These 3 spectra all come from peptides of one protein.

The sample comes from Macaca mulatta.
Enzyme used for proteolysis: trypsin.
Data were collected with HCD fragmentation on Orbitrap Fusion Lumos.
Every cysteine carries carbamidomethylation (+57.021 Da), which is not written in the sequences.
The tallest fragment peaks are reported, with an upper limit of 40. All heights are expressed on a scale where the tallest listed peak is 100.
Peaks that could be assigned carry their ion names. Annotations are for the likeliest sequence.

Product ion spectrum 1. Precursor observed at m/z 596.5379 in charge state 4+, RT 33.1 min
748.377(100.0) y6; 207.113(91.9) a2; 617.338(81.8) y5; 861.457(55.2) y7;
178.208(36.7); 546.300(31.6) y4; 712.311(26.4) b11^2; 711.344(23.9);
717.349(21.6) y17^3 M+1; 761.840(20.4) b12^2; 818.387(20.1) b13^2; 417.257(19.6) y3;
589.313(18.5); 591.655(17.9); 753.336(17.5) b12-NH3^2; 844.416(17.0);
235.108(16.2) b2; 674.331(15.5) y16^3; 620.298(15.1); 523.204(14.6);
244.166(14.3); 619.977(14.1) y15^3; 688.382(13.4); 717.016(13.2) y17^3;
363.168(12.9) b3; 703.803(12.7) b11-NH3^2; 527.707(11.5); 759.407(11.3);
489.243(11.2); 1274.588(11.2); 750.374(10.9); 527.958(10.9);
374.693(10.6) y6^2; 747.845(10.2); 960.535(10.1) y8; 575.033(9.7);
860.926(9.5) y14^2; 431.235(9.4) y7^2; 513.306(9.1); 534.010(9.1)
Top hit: SFQYHSKEQQCVIMAENRK, almost certain

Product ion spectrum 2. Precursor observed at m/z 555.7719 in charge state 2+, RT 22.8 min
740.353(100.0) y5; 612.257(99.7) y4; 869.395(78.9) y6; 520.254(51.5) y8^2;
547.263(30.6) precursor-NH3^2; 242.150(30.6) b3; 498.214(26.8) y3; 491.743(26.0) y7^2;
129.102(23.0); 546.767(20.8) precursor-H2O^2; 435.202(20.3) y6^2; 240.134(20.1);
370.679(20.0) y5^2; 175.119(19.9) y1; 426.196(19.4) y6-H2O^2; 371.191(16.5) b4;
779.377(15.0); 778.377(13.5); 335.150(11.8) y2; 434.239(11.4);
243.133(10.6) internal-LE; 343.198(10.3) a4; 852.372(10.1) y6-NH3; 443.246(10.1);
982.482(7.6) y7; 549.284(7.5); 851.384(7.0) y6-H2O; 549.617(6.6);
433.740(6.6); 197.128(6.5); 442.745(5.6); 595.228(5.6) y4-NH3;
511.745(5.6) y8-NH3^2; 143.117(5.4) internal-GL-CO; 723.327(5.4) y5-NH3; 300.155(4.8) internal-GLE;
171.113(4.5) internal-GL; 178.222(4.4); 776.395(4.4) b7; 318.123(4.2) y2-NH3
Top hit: AGLEKNYCR, almost certain

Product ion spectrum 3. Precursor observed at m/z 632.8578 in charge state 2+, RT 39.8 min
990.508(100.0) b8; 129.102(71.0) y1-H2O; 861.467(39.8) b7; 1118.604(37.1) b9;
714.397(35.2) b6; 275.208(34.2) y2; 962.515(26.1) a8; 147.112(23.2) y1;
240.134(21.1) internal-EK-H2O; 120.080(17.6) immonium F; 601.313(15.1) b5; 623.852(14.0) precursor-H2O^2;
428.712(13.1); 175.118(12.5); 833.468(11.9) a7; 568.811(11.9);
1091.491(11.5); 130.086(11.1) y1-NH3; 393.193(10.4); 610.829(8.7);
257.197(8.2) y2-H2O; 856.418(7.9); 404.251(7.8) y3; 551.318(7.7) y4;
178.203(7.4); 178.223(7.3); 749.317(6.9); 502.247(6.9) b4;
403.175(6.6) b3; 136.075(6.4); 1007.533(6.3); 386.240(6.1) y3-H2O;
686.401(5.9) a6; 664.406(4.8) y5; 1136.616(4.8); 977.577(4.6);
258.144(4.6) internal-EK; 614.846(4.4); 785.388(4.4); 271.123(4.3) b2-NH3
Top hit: MRDVVLFEKK, almost certain

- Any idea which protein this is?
  Plasminogen (PLG, P12545).

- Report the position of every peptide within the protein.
  SFQYHSKEQQCVIMAENRK (63-81), MRDVVLFEKK (88-97), AGLEKNYCR (524-532).

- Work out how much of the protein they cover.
  Covered residues: 38/810 (5%).